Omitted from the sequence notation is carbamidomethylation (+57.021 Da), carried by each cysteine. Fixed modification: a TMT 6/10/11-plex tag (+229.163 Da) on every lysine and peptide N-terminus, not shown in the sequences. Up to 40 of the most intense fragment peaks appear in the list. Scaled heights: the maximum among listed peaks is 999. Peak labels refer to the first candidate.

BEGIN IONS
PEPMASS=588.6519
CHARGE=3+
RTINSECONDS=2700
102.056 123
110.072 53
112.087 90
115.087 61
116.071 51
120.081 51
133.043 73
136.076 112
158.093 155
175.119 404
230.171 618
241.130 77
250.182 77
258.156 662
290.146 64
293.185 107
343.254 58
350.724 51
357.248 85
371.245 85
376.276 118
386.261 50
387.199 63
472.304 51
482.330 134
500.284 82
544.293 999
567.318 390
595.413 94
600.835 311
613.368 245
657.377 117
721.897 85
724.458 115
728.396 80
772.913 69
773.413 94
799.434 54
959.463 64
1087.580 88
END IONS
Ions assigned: 175.119 [y1+]; 343.254 [b1+]; 250.182 [b2++]; 371.245 [b4++]; 1087.580 [b7+]; 544.293 [b7++]; 600.835 [b8++]; 657.377 [b9++]; 721.897 [b10++]; 158.093 [y1-NH3+]; 258.156 [y2-CH4SO+]; 387.199 [y3-CH4SO+]; 500.284 [y4-CH4SO+]; 613.368 [y5-CH4SO+]; 728.396 [y6-CH4SO+]; 799.434 [y7-CH4SO+]; 959.463 [y8-CH4SO+]; 482.330 [b2-NH3+]; 595.413 [b3-NH3+]; 724.458 [b4-NH3+]; 567.318 [prec-CH4SO+++]; 102.056 [imm E]; 112.087 [imm R-NH3]; 133.043 [imm C(cam)]; 230.171 [whole tag]
Likeliest peptide: LRLECADLLEM[Oxidation]R
Probability: 0.99
Could also be: none close
Modified residues: oxidation on M11; Calculated mass: 1762.9273 Da; Explained intensity: 83%; Bonds covered: 8 of 11; Protein: Aspartate--tRNA ligase, mitochondrial (Dars2, Q8BIP0); Position in protein: 454-465; Precursor neutral mass: 1762.934 Da; Order not fixed by the main ion series: L3-E4, C5-D7

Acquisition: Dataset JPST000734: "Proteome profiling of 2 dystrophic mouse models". Species sampled: Mus musculus. Conditions of this sample: strain: C57BL/6 background; material: tibialis anterior muscle; health: mixed: healthy and Duchenne muscular dystrophy models; time: 16 weeks of age; multiplexed genotypes: wild type, mdx, mdx52 (3 mice each); fraction: IEF fraction 59. Digestion: trypsin. Instrument used: Q Exactive. Fragmentation used: HCD.